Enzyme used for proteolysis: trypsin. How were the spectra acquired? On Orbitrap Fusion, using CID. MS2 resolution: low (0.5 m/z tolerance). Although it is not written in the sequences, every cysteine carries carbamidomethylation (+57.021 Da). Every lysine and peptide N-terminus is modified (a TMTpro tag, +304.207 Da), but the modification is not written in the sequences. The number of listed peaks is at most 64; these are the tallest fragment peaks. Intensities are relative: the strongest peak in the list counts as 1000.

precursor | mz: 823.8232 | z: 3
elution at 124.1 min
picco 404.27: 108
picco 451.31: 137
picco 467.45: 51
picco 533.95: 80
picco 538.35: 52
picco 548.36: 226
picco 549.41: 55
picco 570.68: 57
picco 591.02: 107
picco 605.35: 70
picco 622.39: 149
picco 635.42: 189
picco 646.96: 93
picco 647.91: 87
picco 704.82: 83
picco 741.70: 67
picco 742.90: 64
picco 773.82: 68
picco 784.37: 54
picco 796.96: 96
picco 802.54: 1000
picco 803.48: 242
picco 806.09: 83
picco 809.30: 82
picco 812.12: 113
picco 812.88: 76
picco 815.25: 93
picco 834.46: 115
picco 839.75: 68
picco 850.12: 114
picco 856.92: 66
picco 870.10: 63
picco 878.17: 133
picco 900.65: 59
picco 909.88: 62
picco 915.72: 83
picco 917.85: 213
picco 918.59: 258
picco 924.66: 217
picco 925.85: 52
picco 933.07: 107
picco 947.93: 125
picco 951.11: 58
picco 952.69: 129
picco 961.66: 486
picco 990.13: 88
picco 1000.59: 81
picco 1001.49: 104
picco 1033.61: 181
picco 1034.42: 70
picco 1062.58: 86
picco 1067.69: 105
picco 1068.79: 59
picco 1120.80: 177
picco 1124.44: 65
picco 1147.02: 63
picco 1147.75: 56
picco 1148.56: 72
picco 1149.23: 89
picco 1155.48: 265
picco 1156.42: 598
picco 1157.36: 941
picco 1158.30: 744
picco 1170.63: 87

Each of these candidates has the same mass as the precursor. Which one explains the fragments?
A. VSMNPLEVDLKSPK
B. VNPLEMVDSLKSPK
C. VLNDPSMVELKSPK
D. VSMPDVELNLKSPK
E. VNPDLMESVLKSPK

Option D.

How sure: very strong
Assigned peaks: b12++ at 961.66, y2 at 548.36, y11++ at 924.66, y3 at 635.42, y13++ at 1033.61, b3 at 622.39, y1 at 451.31, b12-H2O++ at 952.69, b5 at 834.46, b1 at 404.27, y5++ at 591.02, y4 at 1067.69, y12++ at 990.13, b7 at 1062.58, y11-H2O++ at 915.72, y4 isotope at 1068.79, y2 isotope at 549.41